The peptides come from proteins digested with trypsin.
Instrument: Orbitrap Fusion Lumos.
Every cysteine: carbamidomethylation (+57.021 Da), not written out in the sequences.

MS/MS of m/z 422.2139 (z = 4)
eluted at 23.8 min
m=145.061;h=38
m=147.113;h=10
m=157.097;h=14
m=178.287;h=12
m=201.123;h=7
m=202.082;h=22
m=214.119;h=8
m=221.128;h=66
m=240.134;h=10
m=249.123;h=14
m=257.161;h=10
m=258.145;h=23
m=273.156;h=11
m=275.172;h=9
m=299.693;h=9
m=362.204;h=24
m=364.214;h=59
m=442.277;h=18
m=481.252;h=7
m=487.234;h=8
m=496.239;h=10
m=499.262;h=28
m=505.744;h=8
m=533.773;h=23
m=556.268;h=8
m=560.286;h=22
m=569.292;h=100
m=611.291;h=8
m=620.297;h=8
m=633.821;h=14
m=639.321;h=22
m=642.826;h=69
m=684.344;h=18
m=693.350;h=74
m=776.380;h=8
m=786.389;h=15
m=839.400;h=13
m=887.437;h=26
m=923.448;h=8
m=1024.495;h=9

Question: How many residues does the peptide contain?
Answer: A total of 16 residues.

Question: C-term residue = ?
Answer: It is lysine (K).

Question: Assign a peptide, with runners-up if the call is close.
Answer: {"SGGVTFAARPQDHSQK": "99%"}

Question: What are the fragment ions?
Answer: y1 147.113; y2 275.172; y3 362.204; y4 499.262; y7 839.400; y9 2+ 533.773; y10 2+ 569.292; y11 2+ 642.826; y12 2+ 693.350; b2 145.061; b3 202.082; y2-H2O 257.161; y2-NH3 258.145; y4-H2O 481.252; y10-H2O 2+ 560.286; y11-H2O 2+ 633.821; y12-H2O 2+ 684.344; GV internal 157.097; VT internal 201.123; GGV internal 214.119; TF-CO internal 221.128; TF internal 249.123

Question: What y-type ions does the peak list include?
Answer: y1, y2, y3, y4, y7, y9, y10, y11 and y12.

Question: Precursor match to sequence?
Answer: Theoretical m/z 422.2143; mass error -1.0 ppm.

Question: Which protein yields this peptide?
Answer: Large ribosomal subunit protein uL4 (rplD, P60725), residues 80 to 95.

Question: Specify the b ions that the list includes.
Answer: b2 and b3.